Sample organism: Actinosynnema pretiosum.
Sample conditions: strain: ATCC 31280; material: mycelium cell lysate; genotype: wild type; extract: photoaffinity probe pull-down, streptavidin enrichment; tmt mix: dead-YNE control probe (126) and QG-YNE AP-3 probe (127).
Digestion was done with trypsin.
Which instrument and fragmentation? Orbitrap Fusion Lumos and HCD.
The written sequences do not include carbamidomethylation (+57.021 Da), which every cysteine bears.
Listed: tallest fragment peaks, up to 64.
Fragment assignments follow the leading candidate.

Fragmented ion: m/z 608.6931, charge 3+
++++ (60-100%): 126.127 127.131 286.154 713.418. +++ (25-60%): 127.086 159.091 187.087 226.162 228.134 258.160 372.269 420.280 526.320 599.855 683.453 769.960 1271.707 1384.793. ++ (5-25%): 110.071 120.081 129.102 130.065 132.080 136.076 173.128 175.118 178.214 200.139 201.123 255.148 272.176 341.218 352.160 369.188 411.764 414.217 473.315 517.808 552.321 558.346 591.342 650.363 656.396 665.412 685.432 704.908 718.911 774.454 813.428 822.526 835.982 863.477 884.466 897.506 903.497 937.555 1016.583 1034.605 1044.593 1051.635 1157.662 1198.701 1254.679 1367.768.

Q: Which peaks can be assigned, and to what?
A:
  473.32 y4
  683.45 y6 +PL
  420.28 y7^2 +R
  1051.64 y9 +PD
  526.32 y9^2
  1198.70 y10 +F
  599.86 y10^2
  656.40 y11^2 +I
  713.42 y12^2 +N
  769.96 y13^2 +I
  286.15 b2 +VW
  822.53 y7-17
  411.76 y7-17^2
  937.56 y8-17
  1034.61 y9-17
  517.81 y9-17^2
  591.34 y10-17^2
  704.91 y12-17^2
  258.16 a2
  200.14 IN-28 internal
  228.13 IN internal
  341.22 INI internal
  369.19 PDR internal
  414.22 WIN internal
  120.08 imm(F)
  159.09 imm(W)

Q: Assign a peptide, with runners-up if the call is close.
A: VWINIFPDRPLTKKP
Conf.: 90%

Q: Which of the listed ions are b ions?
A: b2.

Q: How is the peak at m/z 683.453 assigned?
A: For m/z 683.453, the assignment is y6: the last 6 residues (PLTKKP), charge 1+.